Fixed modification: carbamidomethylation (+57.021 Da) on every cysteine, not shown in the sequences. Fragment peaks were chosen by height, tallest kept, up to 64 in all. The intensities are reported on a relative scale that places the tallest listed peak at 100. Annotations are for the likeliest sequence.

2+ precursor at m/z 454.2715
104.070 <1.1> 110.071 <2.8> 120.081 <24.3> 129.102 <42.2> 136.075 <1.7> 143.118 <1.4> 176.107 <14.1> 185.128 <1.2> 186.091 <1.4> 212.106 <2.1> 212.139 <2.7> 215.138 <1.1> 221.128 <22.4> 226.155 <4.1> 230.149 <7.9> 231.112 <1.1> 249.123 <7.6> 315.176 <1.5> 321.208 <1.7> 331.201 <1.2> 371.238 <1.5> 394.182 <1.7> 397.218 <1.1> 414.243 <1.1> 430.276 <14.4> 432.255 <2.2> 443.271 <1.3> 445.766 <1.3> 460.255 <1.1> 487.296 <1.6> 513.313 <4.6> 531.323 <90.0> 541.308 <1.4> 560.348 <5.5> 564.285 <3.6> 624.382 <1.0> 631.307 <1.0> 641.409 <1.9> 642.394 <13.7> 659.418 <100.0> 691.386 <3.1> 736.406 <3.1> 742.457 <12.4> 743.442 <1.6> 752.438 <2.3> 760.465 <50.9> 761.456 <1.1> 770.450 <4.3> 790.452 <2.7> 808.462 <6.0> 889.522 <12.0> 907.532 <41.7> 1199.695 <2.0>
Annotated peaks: 120.08 immonium F | 212.14 internal-TK-H2O | 221.13 a2 | 230.15 internal-TK | 231.11 b2-H2O | 249.12 b2 | 315.18 internal-TGR | 321.21 y6-H2O²⁺ | 414.24 internal-TGRV | 430.28 y4 | 443.27 internal-KTGR | 460.26 b4-H2O | 513.31 y5-H2O | 531.32 y5 | 641.41 y6-H2O | 642.39 y6-NH3 | 659.42 y6 | 691.39 b6 | 742.46 y7-H2O | 743.44 y7-NH3 | 760.47 y7 | 790.45 b7 | 907.53 p
Sequence: FTKTGRVV
Conf.: 99%
Theoretical neutral mass: 906.5287 Da
Explained intensity: 76%
Bonds covered: 6 of 7
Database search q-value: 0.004
Precursor neutral mass: 906.528 Da
Stretches of unproven order: G5-R6

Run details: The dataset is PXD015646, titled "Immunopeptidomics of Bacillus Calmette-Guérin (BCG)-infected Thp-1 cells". The peptides were not produced by a protease digestion step. The measurements were made on Orbitrap Fusion Lumos.